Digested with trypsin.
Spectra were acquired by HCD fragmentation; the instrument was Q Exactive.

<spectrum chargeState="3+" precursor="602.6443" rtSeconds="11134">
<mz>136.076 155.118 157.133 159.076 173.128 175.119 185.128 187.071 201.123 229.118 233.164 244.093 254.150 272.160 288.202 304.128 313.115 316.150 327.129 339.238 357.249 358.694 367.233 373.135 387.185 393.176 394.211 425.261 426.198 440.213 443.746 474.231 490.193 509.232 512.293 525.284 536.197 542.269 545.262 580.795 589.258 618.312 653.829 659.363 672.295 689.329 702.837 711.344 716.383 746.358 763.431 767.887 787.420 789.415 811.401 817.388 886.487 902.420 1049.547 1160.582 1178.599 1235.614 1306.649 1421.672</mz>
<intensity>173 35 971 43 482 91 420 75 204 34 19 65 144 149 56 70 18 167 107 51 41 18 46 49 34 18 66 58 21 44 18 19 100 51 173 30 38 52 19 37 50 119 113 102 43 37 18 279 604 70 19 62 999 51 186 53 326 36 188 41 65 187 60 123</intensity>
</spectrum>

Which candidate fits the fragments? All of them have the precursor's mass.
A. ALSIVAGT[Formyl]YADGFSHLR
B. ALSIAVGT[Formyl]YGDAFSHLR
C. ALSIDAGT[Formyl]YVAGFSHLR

C. How many b and y ions does each candidate match? 13 for A, 11 for B and 24 for C.

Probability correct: 90%
Interpreted peaks:
- imm(Y), 136.076
- a2, 157.133
- DA-28 internal, 159.076
- LS-28 internal, 173.128
- y1, 175.119
- b2, 185.128
- DA internal, 187.071
- LS internal, 201.123
- ID internal, 229.118
- DAG internal, 244.093
- b3-18, 254.150
- b3, 272.160
- y2, 288.202
- SID internal, 316.150
- y6^2, 358.694
- b4-18, 367.233
- DAGT[Formyl] internal, 373.135
- SIDA internal, 387.185
- y7^2, 394.211
- y3, 425.261
- y8^2, 443.746
- y4, 512.293
- y9^2, 525.284
- y10-18^2, 580.795
- y11^2, 618.312
- y12^2, 653.829
- y5, 659.363
- y13-17^2, 702.837
- y13^2, 711.344
- y6, 716.383
- y14^2, 767.887
- y7, 787.420
- y15^2, 811.401
- y8, 886.487
- b9-18, 902.420
- y9, 1049.547
- y10-18, 1160.582
- y10, 1178.599
- y11, 1235.614
- y12, 1306.649
- y13, 1421.672